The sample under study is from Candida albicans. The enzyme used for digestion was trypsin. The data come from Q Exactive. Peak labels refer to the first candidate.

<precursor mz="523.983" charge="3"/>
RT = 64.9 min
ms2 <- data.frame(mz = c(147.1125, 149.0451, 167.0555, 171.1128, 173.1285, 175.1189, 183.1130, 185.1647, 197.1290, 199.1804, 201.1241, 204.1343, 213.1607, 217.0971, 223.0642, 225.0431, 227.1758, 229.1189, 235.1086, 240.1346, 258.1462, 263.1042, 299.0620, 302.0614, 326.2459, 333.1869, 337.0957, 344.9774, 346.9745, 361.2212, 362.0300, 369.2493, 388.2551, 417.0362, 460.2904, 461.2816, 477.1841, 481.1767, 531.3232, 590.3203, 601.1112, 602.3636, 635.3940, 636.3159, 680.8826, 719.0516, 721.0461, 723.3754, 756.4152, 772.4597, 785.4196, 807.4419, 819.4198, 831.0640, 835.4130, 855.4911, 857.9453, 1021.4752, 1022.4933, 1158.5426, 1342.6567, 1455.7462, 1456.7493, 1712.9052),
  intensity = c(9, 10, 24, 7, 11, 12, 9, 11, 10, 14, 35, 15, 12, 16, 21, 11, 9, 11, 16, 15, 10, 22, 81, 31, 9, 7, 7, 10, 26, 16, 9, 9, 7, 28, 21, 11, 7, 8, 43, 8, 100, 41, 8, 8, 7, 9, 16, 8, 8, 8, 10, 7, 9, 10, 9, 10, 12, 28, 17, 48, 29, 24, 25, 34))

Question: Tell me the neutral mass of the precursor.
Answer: Multiplying (m/z − 1.00728) by 3 gives a neutral mass of 1568.927 Da.

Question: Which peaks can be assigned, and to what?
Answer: 175.12 [y1]; 361.22 [y3]; 460.29 [y4]; 531.32 [y5]; 602.36 [y6]; 772.46 [y8]; 213.16 [b2]; 326.25 [b3]; 855.49 [b10]; 185.16 [a2]

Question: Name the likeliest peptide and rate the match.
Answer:
- LVILTGGSGGLAAVVSR (0.99)
Further peaks fit a co-eluting peptide: FDLGSLLALHGEGSTEEKGK/4 at m/z 522.77, with 147.11 [y1]; 204.13 [y2]; 263.10 [b2]; 590.32 [y5]; 835.41 [y8]; 1158.54 [y11]; 1342.66 [y13]; 1455.75 [y14]